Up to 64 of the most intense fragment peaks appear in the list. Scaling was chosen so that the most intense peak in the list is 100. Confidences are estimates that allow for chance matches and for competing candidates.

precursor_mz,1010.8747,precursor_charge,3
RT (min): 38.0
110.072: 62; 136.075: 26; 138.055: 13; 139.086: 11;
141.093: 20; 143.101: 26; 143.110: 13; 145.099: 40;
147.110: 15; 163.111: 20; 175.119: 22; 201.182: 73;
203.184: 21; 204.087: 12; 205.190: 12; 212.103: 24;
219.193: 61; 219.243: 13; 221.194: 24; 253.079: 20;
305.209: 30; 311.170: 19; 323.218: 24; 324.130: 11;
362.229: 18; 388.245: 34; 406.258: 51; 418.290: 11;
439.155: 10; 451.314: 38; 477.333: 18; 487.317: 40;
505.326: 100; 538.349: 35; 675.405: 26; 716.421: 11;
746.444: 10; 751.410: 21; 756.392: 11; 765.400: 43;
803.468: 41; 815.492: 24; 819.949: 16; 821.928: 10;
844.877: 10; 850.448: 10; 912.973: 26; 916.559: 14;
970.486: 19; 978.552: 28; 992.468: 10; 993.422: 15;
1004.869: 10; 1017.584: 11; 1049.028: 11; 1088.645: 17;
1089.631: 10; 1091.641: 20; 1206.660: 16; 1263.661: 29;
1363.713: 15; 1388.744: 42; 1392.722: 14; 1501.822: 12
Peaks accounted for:
451.314 y1
538.349 y2
675.405 y3
746.444 y4
803.468 y5
916.559 y6
1017.584 y7
1088.645 y8
1388.744 y12
1501.822 y13
751.410 y13++
819.949 y14++
912.973 y16++
970.486 y17++
1263.661 y22++
406.258 b1
505.326 b2
716.421 b4
815.492 b5
978.552 b6
1091.641 b7
1206.660 b8
1392.722 b10
765.400 b11++
821.928 b12++
850.448 b13++
487.317 b2-H2O
756.392 b11-H2O++
1049.028 b18-H2O++
477.333 a2
1004.869 precursor-H2O+++
212.103 internal-PN
311.170 internal-VPN
324.130 internal-GEH
439.155 internal-N(+0.98)GEH
110.072 imm(H)
136.075 imm(Y)
305.209 whole tag
Interpretation: (+304.21)-TVPNVYIN(+0.98)GEHLGGADATIGAHSK(+304.21) [99%]
Mods: an iTRAQ 8-plex tag on the N-terminus, deamidation on N8 and an iTRAQ 8-plex tag on K24; Chemical formula: C119[13C]14H212N36[15N]2O42; Calculated monoisotopic mass: 3029.6032 Da; Matched intensity: 63%; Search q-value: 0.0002; Precursor neutral mass: 3029.602 Da; Order not fixed by the main ion series: P3-N4, G9-E10, G14-D16

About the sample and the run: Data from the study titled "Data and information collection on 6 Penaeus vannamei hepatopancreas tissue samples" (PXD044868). This sample is of Penaeus vannamei origin. Experimental condition: material: hepatopancreas; treatment: white spot syndrome virus infection; time: 12 h post infection. Proteins were subjected to digestion with trypsin. Run on Q Exactive HF.